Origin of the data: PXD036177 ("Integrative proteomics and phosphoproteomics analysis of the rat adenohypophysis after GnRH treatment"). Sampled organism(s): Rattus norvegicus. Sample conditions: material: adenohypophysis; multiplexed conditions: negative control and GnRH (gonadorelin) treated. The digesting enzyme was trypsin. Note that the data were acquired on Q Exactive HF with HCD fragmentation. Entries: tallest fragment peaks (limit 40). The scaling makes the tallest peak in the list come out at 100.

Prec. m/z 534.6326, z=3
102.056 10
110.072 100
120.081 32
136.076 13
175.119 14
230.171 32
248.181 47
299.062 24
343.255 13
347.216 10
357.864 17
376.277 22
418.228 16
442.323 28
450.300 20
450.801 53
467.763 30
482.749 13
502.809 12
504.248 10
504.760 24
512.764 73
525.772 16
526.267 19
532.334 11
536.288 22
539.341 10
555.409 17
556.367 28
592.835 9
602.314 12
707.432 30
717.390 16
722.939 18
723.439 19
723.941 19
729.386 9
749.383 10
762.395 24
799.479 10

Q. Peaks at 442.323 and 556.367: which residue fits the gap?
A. The observed gap, 114.044, agrees with the residue mass of asparagine (N), 114.043.

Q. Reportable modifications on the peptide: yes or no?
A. Yes, the peptide carries a TMT 6/10/11-plex tag on the N-terminus.

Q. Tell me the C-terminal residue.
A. Arginine, written R.

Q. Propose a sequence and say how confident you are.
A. [TMT6plex]-VLNHFSIMQQR
Chance of being right: 98%

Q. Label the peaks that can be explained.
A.
mz,ion
175.119,y1
762.395,y6
442.323,b2
556.367,b3
347.216,b4²⁺
539.341,b3-NH3
110.072,imm H
120.081,imm F
230.171,intact tag